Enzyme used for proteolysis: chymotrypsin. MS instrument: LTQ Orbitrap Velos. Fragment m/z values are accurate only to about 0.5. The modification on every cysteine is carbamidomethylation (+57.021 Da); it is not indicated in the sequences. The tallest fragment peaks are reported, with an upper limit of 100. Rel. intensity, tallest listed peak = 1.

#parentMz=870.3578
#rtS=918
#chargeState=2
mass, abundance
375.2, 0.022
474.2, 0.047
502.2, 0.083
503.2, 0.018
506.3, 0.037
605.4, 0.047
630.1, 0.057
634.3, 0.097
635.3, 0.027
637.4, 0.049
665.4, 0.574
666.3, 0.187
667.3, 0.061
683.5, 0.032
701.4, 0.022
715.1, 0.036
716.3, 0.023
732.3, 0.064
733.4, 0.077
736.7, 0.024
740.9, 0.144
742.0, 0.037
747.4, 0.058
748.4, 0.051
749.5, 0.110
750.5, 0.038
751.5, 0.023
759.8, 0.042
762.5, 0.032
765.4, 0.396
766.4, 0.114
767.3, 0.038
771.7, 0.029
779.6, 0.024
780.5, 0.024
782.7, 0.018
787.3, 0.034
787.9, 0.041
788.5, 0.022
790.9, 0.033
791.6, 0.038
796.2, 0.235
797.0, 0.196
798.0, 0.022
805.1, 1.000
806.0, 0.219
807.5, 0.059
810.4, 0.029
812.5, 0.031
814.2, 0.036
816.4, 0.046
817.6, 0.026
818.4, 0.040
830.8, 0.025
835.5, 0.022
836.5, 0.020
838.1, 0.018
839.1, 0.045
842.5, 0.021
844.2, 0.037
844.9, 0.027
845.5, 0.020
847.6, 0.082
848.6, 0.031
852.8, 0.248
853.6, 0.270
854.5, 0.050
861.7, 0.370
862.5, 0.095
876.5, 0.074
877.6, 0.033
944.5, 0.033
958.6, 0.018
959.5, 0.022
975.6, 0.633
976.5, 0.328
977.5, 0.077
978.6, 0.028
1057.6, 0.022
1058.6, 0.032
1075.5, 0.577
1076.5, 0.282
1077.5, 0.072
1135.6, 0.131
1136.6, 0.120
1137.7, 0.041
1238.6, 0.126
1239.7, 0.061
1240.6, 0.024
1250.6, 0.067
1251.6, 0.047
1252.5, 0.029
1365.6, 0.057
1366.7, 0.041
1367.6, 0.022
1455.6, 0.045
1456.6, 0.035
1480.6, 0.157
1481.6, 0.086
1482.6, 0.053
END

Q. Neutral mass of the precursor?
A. It is 1738.701 Da, since (m/z − 1.00728) × 2 gives that value.

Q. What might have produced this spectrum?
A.
- RQGCYPNVCDDDQL: near certain

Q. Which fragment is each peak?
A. y3 (375.2), a4 (474.2), b4 (502.2), b4 M+1 (503.2), y5 (605.4), a5 (637.4), b5 (665.4), b5 M+1 (666.3), b12^2 (740.9), y6-H2O (747.4), b6 (762.5), y6 (765.4), y6 M+1 (766.4), b13^2 (805.1), p-H2O^2 (861.7), b7 (876.5), b7 M+1 (877.6), b8-NH3 (958.6), b8 (975.6), b8 M+1 (976.5), y9-NH3 (1058.6), y9 (1075.5), y9 M+1 (1076.5), b9 (1135.6), y10 (1238.6), y10 M+1 (1239.7), b10 (1250.6), b10 M+1 (1251.6), b11 (1365.6), b11 M+1 (1366.7), y12 (1455.6), y12 M+1 (1456.6), b12 (1480.6), b12 M+1 (1481.6)

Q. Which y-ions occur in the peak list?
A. y3, y5, y6, y9, y10 and y12.

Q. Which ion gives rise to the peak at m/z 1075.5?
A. The signal at m/z 1075.5 is annotated y9: the last 9 residues (PNVCDDDQL), charge 1+.